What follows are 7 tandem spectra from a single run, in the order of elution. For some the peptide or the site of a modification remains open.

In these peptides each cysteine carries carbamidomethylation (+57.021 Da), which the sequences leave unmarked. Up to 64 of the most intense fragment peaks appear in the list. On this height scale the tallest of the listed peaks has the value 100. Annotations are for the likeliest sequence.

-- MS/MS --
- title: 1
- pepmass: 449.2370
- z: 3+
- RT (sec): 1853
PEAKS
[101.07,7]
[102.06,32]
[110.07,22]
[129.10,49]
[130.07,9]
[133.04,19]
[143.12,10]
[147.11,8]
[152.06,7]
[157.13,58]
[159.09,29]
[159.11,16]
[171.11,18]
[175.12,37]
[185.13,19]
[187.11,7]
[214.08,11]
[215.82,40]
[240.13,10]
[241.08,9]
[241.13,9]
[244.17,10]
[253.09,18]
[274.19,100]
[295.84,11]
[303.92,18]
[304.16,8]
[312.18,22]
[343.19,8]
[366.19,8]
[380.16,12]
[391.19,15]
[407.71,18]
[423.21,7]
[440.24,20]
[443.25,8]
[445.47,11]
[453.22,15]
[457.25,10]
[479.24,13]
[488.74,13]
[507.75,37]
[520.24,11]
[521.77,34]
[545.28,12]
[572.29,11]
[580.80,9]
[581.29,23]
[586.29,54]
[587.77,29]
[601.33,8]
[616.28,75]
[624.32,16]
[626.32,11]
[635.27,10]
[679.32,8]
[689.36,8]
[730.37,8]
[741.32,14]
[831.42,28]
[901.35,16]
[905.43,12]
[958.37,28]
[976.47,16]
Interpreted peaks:
mz,ion
147.11,y(1)+
244.17,y(2)+
601.33,y(5)+
730.37,y(6)+
831.42,y(7)+
581.29,y(11)++
185.13,b(2)+
129.10,y(1)-H2O+
572.29,y(11)-H2O++
157.13,a(2)+
102.06,imm E
Call: ALGSSVTEN(deam)NKPK
Conf.: tentative
Alternatives: ALGSSVTENN(deam)KPK [tentative]
The fragments leave the site open.

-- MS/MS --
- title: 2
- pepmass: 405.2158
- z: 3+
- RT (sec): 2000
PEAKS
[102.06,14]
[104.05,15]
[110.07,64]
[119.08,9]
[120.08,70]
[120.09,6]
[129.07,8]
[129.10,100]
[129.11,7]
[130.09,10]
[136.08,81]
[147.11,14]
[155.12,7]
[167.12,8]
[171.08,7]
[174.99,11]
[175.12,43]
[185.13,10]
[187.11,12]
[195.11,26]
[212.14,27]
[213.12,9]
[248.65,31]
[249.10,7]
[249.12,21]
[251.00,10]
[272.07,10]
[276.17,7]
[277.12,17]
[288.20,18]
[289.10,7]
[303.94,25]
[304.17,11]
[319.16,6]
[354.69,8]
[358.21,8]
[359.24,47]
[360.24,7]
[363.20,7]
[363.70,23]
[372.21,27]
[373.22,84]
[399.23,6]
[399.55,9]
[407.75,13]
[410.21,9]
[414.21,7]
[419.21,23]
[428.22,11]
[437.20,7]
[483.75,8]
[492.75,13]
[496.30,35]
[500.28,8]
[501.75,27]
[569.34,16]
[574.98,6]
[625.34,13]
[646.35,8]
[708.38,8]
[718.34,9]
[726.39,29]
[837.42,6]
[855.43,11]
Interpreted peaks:
mz,ion
175.12,y(1)+
288.20,y(2)+
359.24,y(3)+
496.30,y(4)+
248.65,y(4)++
625.34,y(5)+
726.39,y(6)+
363.70,y(6)++
855.43,y(7)+
428.22,y(7)++
501.75,y(8)++
212.14,b(2)+
718.34,b(6)+
304.17,y(5)-H2O++
708.38,y(6)-H2O+
354.69,y(6)-H2O++
837.42,y(7)-H2O+
419.21,y(7)-H2O++
492.75,y(8)-H2O++
195.11,b(2)-NH3+
399.55,prec-NH3+++
185.13,internal AL
249.12,internal FE-CO
276.17,internal KF
277.12,internal FE
102.06,imm E
110.07,imm H
120.08,imm F
129.11,imm R
Call: T(-h2o)KFETEHALR
Conf.: fair
Alternatives: TKFE(-h2o)TEHALR [speculative]
The fragments leave the site open.

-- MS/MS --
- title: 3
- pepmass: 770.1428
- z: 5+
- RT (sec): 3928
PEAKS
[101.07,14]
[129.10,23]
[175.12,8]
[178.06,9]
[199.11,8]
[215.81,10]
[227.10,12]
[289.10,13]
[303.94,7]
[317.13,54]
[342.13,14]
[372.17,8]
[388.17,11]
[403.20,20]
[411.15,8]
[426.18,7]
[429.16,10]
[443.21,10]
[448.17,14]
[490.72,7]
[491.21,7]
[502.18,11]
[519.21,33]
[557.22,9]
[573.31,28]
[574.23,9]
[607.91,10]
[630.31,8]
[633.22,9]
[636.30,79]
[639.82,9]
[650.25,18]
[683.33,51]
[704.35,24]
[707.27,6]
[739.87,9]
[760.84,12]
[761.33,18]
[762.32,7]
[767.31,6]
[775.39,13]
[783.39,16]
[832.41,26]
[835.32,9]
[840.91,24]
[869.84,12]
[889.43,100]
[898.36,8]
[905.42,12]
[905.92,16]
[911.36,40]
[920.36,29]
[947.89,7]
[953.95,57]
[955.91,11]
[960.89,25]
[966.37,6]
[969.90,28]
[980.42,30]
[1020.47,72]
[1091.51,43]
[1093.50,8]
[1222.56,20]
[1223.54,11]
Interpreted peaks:
mz,ion
175.12,y(1)+
980.42,y(7)+
490.72,y(7)++
639.82,y(10)++
683.33,y(11)++
739.87,y(12)++
783.39,y(13)++
840.91,y(14)++
905.42,y(15)++
953.95,y(16)++
636.30,y(16)+++
289.10,b(2)+
869.84,b(15)++
920.36,b(16)++
969.90,b(17)++
911.36,b(16)-H2O++
960.89,b(17)-H2O++
342.13,internal PED
429.16,internal PEDS
101.07,imm Q
491.21,y(7)++ isotope
905.92,y(15)++ isotope
Call: CQPGYRGDGFHCTSDTVPEDSISGLKPCEYQQR isolated at M+2
Conf.: good
Chemical formula: C160H242N48O57S3
Calculated mass: 3843.6676 Da
Order taken from the database: C1-Q2, P3-D15, G24-K26, P27-Q32

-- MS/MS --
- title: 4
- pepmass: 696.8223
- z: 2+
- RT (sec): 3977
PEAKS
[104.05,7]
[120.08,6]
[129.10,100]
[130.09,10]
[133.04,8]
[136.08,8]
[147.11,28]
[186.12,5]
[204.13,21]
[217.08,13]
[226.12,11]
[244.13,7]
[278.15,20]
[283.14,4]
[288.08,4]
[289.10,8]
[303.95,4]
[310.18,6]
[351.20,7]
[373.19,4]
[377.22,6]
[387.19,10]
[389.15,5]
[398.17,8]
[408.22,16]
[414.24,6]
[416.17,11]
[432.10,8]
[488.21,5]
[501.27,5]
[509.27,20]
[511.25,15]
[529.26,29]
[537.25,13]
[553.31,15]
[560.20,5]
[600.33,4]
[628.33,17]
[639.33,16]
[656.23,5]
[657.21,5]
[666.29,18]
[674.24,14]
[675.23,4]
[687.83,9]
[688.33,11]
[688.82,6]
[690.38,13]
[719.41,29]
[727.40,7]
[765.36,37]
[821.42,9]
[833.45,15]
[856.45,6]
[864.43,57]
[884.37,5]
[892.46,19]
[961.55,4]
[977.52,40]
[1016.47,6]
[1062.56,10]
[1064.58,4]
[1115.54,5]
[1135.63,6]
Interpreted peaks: nothing assigned
Call: no reliable match

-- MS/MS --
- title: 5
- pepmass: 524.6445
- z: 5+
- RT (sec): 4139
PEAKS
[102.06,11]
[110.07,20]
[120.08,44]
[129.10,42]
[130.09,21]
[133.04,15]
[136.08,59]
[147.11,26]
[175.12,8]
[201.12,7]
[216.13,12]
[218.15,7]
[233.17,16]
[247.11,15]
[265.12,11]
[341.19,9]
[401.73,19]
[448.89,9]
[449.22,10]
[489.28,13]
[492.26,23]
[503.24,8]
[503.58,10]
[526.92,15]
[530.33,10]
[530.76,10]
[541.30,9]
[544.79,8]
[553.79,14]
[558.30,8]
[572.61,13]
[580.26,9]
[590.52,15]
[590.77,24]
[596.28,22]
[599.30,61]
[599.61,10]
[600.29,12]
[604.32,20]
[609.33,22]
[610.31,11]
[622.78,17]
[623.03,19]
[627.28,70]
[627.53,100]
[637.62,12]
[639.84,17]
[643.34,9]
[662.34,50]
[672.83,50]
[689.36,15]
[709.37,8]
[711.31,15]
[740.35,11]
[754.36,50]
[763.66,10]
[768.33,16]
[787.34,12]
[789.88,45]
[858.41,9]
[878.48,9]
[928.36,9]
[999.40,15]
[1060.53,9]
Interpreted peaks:
mz,ion
147.11,y(1)+
218.15,y(2)+
401.73,y(7)++
1060.53,y(9)+
530.76,y(9)++
599.30,y(10)++
672.83,y(11)++
448.89,y(11)+++
754.36,y(12)++
503.24,y(12)+++
789.88,y(13)++
526.92,y(13)+++
580.26,y(14)+++
637.62,y(16)+++
709.37,b(5)+
763.66,b(18)+++
129.10,y(1)-H2O+
130.09,y(1)-NH3+
201.12,y(2)-NH3+
233.17,a(2)+
596.28,internal FRYE
102.06,imm E
110.07,imm H
120.08,imm F
133.04,imm C(cam)
136.08,imm Y
449.22,y(11)+++ isotope
503.58,y(12)+++ isotope
Call: IFRYEN(deam)GCAYFHEEEREGLAK
Conf.: good
Chemical formula: C116H167N31O37S
Calculated mass: 2618.1860 Da
Order taken from the database: I1-E5, N6-G7, E15-G18

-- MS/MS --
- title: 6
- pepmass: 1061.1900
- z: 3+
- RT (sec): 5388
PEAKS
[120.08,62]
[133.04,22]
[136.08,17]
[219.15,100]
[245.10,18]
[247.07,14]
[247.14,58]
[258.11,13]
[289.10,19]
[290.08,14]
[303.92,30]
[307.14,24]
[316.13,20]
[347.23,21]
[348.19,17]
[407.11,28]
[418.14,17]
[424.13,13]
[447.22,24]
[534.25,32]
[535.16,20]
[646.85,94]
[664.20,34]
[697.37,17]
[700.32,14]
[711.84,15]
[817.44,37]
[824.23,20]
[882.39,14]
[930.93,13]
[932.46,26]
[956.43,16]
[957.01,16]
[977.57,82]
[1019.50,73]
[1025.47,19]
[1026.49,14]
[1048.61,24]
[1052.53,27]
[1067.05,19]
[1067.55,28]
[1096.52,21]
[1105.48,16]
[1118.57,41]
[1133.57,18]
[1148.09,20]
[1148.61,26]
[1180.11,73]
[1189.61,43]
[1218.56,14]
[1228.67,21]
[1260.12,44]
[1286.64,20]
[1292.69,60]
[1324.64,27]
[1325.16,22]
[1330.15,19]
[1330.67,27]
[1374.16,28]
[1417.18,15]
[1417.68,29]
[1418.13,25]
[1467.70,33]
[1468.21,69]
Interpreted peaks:
mz,ion
447.22,y(4)+
534.25,y(5)+
817.44,y(8)+
932.46,y(9)+
1019.50,y(10)+
1118.57,y(11)+
1189.61,y(12)+
1286.64,y(27)++
1330.15,y(28)++
1417.18,y(30)++
1467.70,y(31)++
247.14,b(2)+
348.19,b(3)+
1067.05,y(22)-H2O++
1067.55,y(22)-NH3++
1324.64,b(14)-H2O+
930.93,b(20)-H2O++
219.15,a(2)+
120.08,imm F
136.08,imm Y
1417.68,y(30)++ isotope
1468.21,y(31)++ isotope
Call: FVTSSSGSYGGVRGGSFSGTLAVSDGLLSGNEK isolated at M+1
Conf.: good
Chemical formula: C136H214N38O50
Calculated mass: 3179.5371 Da
Order taken from the database: F1-V2, G7-L21, G26-L28, G30-K33

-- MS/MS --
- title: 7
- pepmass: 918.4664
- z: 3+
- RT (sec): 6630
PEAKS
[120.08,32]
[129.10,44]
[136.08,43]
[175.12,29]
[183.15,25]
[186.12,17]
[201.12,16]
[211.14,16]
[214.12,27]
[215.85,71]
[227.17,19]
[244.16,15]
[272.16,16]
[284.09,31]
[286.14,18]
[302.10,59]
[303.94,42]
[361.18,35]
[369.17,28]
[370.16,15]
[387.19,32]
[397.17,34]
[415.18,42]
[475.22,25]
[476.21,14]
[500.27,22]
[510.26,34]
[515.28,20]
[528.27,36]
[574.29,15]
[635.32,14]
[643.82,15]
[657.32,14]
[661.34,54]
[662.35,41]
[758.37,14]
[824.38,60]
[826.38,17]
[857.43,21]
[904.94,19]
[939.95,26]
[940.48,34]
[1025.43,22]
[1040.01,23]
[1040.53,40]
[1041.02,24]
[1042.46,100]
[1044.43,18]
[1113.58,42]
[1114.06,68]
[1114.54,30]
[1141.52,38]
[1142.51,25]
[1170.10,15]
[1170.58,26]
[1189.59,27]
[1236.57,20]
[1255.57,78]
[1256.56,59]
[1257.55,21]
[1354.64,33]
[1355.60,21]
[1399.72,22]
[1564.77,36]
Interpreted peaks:
mz,ion
175.12,y(1)+
361.18,y(3)+
475.22,y(4)+
574.29,y(5)+
661.34,y(6)+
824.38,y(7)+
1042.46,y(8)+
1141.52,y(9)+
1255.57,y(10)+
1354.64,y(11)+
1564.77,y(13)+
939.95,y(16)++
1040.01,y(18)++
1113.58,y(19)++
1170.10,y(20)++
302.10,b(3)+
415.18,b(4)+
528.27,b(5)+
1189.59,b(11)+
643.82,b(12)++
1025.43,y(8)-NH3+
284.09,b(3)-H2O+
397.17,b(4)-H2O+
510.26,b(5)-H2O+
657.32,b(6)-H2O+
758.37,b(7)-H2O+
857.43,b(8)-H2O+
635.32,b(12)-NH3++
500.27,a(5)+
183.15,internal PI-CO
186.12,internal VN-CO
201.12,internal TV
211.14,internal PI
214.12,internal VN
227.17,internal LL
272.16,internal TVA
286.14,internal GDL
120.08,imm F
136.08,imm Y
Call: EGDLLFTVAKDPIVNVW(diox)YSVNGER
Conf.: good
Chemical formula: C124H189N31O40
Calculated mass: 2752.3708 Da
Order taken from the database: E1-D3, T7-V8, A9-D11, G22-E23

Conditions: Species sampled: Mus musculus. The sample: genotype: wild type; health: healthy. Cleaved with trypsin. Spectra were acquired by HCD fragmentation; the instrument was Q Exactive HF-X.